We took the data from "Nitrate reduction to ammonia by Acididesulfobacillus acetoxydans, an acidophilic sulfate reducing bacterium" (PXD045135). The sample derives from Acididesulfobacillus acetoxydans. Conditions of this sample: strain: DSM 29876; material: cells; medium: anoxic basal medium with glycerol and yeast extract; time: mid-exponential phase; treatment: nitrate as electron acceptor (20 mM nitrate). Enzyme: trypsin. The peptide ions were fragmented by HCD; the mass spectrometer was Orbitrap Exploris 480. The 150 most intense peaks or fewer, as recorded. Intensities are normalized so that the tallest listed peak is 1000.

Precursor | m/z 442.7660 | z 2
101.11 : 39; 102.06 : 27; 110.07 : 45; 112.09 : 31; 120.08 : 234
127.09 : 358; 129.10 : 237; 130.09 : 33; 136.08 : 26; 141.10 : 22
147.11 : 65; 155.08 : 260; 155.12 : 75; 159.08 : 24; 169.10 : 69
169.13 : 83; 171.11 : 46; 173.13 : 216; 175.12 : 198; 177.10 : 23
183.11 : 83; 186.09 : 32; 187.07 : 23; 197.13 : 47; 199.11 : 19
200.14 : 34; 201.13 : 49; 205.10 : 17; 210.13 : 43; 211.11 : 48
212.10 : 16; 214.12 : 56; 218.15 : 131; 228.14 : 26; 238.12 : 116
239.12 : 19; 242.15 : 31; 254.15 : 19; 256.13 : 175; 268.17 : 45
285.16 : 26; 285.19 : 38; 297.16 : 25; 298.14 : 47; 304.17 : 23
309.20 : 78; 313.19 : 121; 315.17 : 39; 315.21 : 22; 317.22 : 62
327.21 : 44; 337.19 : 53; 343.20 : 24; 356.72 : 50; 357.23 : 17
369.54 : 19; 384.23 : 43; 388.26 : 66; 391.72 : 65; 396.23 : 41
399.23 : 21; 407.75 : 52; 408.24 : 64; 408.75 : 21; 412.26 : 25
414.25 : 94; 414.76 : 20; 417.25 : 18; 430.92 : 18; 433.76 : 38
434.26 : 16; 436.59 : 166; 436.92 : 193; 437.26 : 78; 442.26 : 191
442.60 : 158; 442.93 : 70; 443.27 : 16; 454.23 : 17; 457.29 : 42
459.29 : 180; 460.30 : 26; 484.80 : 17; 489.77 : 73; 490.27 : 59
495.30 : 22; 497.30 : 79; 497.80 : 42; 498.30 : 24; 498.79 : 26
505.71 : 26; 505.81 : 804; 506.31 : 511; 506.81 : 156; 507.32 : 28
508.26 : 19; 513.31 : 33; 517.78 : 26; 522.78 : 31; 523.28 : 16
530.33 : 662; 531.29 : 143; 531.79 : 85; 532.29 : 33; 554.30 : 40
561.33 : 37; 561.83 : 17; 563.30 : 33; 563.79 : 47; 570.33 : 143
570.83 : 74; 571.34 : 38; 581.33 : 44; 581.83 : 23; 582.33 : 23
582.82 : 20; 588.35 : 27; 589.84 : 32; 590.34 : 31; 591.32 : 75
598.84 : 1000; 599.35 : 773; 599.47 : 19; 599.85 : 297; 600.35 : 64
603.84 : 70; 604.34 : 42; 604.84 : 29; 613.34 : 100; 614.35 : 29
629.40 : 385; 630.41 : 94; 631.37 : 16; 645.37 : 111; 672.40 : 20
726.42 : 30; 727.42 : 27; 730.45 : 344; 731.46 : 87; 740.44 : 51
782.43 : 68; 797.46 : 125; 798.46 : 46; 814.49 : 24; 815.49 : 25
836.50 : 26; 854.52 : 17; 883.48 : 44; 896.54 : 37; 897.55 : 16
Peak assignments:
immonium K 101.11
a2 127.09
y1-H2O 129.10
y1-NH3 130.09
y1 147.11
b2 155.08
y2-H2O 200.14
y2-NH3 201.13
int AAA 214.12
y2 218.15
a3 228.14
b3-H2O 238.12
int VAA 242.15
b3 256.13
int VAAA 313.19
y7++ 315.21
y3 317.22
b4-H2O 337.19
int TVAA 343.20
y8-H2O++ 356.72
y8-H2O++ 13C 357.23
y4 388.26
parent-H2O++ 433.76
parent-NH3++ 434.26
y5 459.29
y5 13C 460.30
y6-NH3 513.31
y6 530.33
y7 629.40
y7 13C 630.41
y8 730.45
y8 13C 731.46
Top hit: GPTVAAAVAK (very strong, 99%)
PTMs: none
Formula: C39H69N11O12
Calculated mass: 883.5127 Da
Precursor mass error: +5.3 ppm
Intensity explained: 29%
Cleavages seen: 8 of 9
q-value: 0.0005
Observed mass: 883.517 Da
Cleavage: one end was not made by the enzyme
Residues the ladder does not order: G1-P2